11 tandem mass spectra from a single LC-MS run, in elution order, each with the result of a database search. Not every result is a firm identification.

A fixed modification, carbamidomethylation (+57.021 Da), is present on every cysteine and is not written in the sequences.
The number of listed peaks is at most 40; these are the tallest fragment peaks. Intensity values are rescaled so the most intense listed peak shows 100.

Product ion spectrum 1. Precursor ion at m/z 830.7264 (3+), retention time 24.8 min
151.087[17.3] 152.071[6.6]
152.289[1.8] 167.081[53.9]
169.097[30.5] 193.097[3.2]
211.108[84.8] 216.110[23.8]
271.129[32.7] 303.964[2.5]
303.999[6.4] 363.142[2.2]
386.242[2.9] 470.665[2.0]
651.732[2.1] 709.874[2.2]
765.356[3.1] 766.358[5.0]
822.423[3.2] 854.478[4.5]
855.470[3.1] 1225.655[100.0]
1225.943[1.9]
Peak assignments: nothing assigned
Sequences that fit: unidentified
Measured neutral mass: 2489.157 Da

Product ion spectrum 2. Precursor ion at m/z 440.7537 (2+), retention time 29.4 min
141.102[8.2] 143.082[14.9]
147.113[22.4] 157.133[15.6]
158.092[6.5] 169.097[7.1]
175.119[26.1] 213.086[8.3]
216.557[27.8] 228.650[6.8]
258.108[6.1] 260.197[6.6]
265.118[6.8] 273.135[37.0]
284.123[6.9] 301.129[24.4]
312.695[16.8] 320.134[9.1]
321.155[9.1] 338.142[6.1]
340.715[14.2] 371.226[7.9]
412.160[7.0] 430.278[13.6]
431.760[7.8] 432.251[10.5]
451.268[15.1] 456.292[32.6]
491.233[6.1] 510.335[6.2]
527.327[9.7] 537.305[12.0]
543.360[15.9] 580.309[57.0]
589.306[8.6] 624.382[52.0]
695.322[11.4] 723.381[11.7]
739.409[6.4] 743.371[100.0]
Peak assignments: y1 175.119, y4 430.278, y5 543.360, y6(2+) 340.715, b3 338.142, y1-NH3 158.092, b3-H2O 320.134
Sequences that fit:
1. EAHLAALR (0.75)
Measured neutral mass: 879.493 Da

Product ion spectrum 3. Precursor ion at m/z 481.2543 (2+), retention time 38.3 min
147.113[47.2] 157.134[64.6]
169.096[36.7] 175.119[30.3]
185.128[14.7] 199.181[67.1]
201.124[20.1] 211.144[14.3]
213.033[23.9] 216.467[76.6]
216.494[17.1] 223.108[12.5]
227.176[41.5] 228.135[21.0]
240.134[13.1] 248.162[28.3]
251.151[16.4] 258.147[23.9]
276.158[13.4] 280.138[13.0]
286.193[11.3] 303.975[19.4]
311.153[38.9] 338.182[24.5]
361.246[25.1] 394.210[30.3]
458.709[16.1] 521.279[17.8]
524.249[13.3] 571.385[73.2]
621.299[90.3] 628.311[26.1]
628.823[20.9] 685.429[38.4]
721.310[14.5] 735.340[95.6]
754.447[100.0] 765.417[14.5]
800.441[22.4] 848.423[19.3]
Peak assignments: nothing assigned
Sequences that fit: none found
Measured neutral mass: 960.494 Da

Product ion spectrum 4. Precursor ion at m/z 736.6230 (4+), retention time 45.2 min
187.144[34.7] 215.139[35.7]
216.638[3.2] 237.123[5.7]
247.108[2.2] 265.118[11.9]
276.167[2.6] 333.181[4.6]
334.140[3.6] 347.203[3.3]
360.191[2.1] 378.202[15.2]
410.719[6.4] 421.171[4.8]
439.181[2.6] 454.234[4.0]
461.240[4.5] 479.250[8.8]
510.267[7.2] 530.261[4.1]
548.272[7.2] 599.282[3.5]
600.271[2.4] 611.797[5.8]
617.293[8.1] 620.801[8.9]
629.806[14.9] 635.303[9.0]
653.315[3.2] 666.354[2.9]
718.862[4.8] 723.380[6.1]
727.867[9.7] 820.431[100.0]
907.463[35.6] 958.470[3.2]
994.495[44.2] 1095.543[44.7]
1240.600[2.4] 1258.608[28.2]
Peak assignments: nothing assigned
Sequences that fit: unknown
Measured neutral mass: 2942.463 Da

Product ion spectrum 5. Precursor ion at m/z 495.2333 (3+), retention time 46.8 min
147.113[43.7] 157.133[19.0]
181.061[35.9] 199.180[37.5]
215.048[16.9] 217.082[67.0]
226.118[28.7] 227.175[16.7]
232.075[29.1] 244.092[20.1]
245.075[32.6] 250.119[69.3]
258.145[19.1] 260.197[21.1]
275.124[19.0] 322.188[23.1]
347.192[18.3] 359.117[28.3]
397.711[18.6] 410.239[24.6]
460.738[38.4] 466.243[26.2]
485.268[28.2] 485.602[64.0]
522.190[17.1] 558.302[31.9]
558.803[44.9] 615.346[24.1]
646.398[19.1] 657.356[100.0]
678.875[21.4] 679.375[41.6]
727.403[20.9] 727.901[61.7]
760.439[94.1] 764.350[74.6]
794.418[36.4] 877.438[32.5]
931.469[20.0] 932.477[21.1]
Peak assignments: nothing assigned
Sequences that fit: unassigned
Measured neutral mass: 1482.678 Da

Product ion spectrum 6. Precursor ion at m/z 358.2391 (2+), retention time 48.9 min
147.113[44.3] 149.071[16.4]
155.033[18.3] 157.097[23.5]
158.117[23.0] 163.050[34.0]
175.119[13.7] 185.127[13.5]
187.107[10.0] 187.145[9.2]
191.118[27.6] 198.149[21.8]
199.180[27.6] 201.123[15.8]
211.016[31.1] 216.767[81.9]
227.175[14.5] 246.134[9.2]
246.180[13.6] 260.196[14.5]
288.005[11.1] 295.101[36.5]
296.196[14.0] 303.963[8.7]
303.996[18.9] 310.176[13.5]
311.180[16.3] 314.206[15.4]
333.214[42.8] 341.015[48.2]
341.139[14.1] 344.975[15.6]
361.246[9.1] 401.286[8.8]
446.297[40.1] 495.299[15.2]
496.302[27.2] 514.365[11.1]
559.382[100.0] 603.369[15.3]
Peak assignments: y1 147.113, y2 246.180, y3 333.214, y4 446.297, y5 559.382, b2 157.097, LLS-H2O internal 296.196, LLS internal 314.206
Sequences that fit:
1. GVLLSVK (0.90)
Formula: C33H62N8O9; Error: -0.5 ppm; Measured neutral mass: 714.464 Da

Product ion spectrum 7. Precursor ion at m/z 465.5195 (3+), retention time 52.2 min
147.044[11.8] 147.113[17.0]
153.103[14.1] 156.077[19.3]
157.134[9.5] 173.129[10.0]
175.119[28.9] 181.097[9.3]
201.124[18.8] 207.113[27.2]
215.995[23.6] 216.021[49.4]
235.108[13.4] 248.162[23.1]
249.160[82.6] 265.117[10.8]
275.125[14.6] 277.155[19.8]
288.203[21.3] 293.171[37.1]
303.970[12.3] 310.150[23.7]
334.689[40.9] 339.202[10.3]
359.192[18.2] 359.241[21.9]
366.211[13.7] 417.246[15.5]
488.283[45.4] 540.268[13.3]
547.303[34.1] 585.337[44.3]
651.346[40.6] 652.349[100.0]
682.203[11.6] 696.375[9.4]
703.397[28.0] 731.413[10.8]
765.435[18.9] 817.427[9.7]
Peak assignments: nothing assigned
Sequences that fit: unknown
Measured neutral mass: 1393.537 Da

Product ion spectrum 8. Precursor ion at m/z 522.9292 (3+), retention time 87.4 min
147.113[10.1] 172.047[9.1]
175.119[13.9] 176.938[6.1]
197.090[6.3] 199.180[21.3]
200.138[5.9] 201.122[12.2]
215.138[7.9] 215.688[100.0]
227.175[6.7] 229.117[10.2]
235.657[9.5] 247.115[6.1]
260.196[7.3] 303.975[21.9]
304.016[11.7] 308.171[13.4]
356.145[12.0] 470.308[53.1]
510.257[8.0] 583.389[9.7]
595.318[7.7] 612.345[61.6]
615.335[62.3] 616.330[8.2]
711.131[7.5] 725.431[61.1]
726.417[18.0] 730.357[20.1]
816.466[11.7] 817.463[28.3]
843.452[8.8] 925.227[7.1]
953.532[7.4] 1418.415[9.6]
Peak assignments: nothing assigned
Sequences that fit: no reliable match
Measured neutral mass: 1565.766 Da

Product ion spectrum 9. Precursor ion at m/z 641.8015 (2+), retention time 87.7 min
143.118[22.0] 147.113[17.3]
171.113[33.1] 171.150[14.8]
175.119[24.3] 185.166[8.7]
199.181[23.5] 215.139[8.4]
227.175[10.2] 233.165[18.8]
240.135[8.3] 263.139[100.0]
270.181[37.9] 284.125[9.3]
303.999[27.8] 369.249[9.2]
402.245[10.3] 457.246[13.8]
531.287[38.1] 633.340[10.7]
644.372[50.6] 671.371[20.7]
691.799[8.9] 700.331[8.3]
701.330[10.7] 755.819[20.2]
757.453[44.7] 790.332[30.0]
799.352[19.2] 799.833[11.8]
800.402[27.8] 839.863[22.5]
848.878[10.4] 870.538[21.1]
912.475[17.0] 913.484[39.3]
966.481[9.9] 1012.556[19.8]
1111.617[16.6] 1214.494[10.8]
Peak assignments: nothing assigned
Sequences that fit: none found
Measured neutral mass: 1281.588 Da

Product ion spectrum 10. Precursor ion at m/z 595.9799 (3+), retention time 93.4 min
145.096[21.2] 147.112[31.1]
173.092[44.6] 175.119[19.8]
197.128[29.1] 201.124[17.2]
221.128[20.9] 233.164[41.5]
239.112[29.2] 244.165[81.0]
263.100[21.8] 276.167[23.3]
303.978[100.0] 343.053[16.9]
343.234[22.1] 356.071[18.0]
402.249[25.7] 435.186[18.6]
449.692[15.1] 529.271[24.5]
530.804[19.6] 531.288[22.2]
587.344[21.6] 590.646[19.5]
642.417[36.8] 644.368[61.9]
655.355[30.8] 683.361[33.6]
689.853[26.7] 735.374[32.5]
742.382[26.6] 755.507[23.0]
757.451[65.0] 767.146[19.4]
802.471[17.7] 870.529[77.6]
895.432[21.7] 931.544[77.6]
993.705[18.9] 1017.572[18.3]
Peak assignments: nothing assigned
Sequences that fit: unknown
Measured neutral mass: 1784.918 Da

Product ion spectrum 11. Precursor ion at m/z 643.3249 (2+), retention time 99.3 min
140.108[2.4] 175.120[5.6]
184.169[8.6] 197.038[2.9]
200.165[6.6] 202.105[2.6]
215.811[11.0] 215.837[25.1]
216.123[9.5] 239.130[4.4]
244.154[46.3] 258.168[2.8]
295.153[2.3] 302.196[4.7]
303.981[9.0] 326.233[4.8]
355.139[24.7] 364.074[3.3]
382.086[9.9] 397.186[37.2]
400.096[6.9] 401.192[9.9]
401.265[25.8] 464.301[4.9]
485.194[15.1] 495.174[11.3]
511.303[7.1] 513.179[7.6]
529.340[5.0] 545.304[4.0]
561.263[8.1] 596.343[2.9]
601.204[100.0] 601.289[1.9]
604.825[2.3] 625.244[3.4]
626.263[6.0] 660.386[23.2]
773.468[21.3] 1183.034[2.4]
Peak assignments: nothing assigned
Sequences that fit: none found
Measured neutral mass: 1284.635 Da

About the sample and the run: Organism of origin: Bos taurus. The study asks how a high versus moderate plane of nutrition from 2 to 12 weeks of age affects the proteome of the hypothalamic arcuate nucleus in dairy bull calves, in the context of earlier reproductive development. Arcuate nucleus tissue was collected at 12 weeks of age from calves in both diet groups and analysed by label-free proteomics, alongside miRNA and mRNA sequencing. Conditions of this sample: material: hypothalamic arcuate nucleus. Protein digestion was performed with trypsin. Mass spectrometer: Q Exactive HF. Fragmentation method: HCD.